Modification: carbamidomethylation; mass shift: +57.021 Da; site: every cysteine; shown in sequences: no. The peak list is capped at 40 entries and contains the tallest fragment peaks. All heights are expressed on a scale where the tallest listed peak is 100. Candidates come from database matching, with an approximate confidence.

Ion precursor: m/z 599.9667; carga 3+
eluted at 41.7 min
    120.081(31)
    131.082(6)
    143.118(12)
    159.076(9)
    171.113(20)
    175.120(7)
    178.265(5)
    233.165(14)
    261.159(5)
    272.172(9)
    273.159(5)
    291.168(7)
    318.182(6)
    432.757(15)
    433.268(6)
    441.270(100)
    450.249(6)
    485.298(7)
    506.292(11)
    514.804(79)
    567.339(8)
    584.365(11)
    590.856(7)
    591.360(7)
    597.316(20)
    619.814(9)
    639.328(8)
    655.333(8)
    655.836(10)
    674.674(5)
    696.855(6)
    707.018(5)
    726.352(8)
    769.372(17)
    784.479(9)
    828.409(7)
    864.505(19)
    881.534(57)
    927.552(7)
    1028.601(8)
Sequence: FIMESGAKGCEVVVSGK
Posterior probability: 60%
Close rivals: something unlisted - 40%
Observed mass: 1796.878 Da
Interpreted peaks: 120.081 = imm(F) | 233.165 = a2 | 261.159 = b2 | 273.159 = y3-H2O | 291.168 = y3 | 639.328 = y13 2+ | 769.372 = y15 2+

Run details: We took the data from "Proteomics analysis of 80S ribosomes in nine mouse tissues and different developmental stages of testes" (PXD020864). Biological source: Mus musculus. Sample details: material: brain; time: adult; extract: 80S ribosome (monosome) proteins. Proteins were digested with trypsin. Run on Orbitrap Fusion Lumos, fragmented with HCD.